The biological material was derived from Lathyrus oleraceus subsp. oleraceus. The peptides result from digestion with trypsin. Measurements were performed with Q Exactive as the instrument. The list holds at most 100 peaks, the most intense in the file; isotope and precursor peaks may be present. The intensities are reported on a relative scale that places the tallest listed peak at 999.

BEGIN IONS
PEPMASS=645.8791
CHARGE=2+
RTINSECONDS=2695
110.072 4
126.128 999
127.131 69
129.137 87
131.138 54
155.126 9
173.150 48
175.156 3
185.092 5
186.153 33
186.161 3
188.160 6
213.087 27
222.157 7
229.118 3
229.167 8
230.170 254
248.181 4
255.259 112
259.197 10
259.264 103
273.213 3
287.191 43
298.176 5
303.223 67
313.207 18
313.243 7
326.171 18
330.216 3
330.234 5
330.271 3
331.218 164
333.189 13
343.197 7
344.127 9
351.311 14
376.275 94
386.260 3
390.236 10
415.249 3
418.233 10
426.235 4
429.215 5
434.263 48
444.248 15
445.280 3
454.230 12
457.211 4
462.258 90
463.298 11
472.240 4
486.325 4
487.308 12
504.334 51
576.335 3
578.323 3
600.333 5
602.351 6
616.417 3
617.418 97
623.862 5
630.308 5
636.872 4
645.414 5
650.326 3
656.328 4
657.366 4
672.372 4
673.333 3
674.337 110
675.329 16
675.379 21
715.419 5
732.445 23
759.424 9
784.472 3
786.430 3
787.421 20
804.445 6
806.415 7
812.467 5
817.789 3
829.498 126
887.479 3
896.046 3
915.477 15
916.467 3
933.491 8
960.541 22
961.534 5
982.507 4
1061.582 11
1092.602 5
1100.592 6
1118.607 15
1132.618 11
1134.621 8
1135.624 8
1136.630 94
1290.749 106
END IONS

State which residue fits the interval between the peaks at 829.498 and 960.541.
The gap comes to 131.043. The residue that fits is methionine (M), residue mass 131.040.

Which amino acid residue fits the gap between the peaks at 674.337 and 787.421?
The difference is 113.084, which corresponds to leucine or isoleucine (L/I), residue mass 113.084.

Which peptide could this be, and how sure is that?
[TMT6plex]-TMPDLQK[TMT6plex]
Estimated confidence: 0.99

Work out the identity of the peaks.
126.128: reporter, 230.170: tag ion, 331.218: b1, 829.498: y5, 674.337: b4, 1290.749: prec, 617.418: y3, 376.275: y1, 462.258: b2, 129.137: reporter, 127.131: reporter, 303.223: a1, 131.138: reporter, 504.334: y2, 434.263: a2, 213.087: int(PD), 732.445: y4, 960.541: y6, 787.421: b5, 326.171: int(PDL), 444.248: b2-H2O, 915.477: b6, 454.230: int(PDLQ), 487.308: y2-NH3, 344.127: int(MPD), 759.424: a5, 812.467: y5-NH3, 185.092: int(PD-CO), 715.419: y4-NH3, 636.872: prec-H2O++, 486.325: y2-H2O, 656.328: b4-H2O, 457.211: int(MPDL), 887.479: a6, 415.249: y5++, 229.118: int(DL)